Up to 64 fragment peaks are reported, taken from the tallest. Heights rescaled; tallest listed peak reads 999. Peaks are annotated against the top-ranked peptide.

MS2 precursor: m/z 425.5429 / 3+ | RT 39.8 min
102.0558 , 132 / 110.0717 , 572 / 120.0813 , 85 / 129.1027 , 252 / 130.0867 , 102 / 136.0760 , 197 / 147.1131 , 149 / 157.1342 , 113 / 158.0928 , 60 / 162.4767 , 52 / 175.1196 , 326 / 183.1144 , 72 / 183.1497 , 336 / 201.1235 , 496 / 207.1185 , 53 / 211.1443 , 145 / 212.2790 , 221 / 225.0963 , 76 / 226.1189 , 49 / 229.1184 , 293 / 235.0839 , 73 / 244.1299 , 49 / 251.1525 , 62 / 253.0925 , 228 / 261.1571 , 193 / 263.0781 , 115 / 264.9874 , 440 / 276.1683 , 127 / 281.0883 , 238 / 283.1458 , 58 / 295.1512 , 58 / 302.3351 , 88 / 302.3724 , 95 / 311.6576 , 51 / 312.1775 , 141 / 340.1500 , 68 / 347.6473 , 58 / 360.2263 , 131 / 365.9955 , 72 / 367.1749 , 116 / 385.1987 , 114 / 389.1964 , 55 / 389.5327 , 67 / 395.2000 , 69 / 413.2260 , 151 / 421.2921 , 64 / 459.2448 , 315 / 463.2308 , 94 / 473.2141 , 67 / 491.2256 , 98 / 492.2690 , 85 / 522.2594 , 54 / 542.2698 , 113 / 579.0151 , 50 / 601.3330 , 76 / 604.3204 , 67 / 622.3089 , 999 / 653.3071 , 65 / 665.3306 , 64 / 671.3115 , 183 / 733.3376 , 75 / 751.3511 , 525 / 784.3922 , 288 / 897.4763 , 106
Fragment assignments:
Imm-E 102.0558
Imm-H 110.0717
y1-NH3 158.0928
y1 175.1196
y3²⁺ 207.1185
a2 253.0925
b2-H2O 263.0781
y2 276.1683
b2 281.0883
b6²⁺ 367.1749
y3 413.2260
a4 463.2308
b4-H2O 473.2141
b4 491.2256
y4 542.2698
b5 604.3204
y5-H2O 653.3071
y5 671.3115
b6 733.3376
y6 784.3922
y7 897.4763
First choice: [Formyl]-DHPIIEEHTR - 80% or something unlisted - 20%
Neutral mass: 1273.607 Da

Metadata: Species sampled: Saccharomyces cerevisiae. Sample details: material: isolated mitochondria; extract: digitonin-solubilised protein complexes, blue native gel slice; fraction: gel slice 113. Digestion: trypsin. MS instrument: Orbitrap Exploris 480.